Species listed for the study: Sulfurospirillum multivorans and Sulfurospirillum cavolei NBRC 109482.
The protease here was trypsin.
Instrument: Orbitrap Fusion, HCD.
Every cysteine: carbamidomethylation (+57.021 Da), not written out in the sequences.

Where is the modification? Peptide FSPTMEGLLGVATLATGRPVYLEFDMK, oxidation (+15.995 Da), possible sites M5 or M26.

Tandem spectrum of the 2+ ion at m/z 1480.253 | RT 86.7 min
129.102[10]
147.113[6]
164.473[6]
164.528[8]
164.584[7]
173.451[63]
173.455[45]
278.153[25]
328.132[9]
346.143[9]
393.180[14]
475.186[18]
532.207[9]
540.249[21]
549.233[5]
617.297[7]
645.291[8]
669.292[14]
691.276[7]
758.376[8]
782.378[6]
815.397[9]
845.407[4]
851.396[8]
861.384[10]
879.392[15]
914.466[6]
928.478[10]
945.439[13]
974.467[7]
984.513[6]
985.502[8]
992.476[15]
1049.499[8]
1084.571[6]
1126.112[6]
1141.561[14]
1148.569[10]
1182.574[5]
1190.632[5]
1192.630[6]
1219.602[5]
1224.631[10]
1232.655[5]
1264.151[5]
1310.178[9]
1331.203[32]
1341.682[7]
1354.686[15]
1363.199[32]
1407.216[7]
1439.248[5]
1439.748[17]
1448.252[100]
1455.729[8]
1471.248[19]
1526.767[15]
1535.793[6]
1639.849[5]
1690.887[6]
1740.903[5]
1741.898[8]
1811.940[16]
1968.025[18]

Evidence: y2 at 278.153, y4 at 540.249 and y18 at 1968.025. Fits M5. Does not fit M26. It is on M5, making the peptide FSPTM[Oxidation]EGLLGVATLATGRPVYLEFDMK.

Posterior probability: 0.99
Fragment ions:
ion	m/z
y1-H2O	129.102
y1	147.113
y2	278.153
internal PTM[Oxidation]-H2O	328.132
internal PTM[Oxidation]	346.143
y3	393.180
internal PTM[Oxidation]E	475.186
internal PTM[Oxidation]EG	532.207
y4	540.249
b6-CH4SO	645.291
y5	669.292
b6-H2O	691.276
y6	782.378
b8-CH4SO	815.397
a8	851.396
b8-H2O	861.384
b8	879.392
b9-CH4SO	928.478
y7	945.439
b9-H2O	974.467
y18++	984.513
b10-CH4SO	985.502
b9	992.476
b10	1049.499
b11-CH4SO	1084.571
y21++	1126.112
y9	1141.561
b11	1148.569
y22++	1190.632
b12	1219.602
y23++	1264.151
y25-CH4SO++	1331.203
b25++	1341.682
y11	1354.686
y25++	1363.199
precursor-CH4SO++	1448.252
y12	1455.729
precursor-H2O++	1471.248
y13	1526.767
y14	1639.849
y15	1740.903
y15 M+1	1741.898
y16	1811.940
y18	1968.025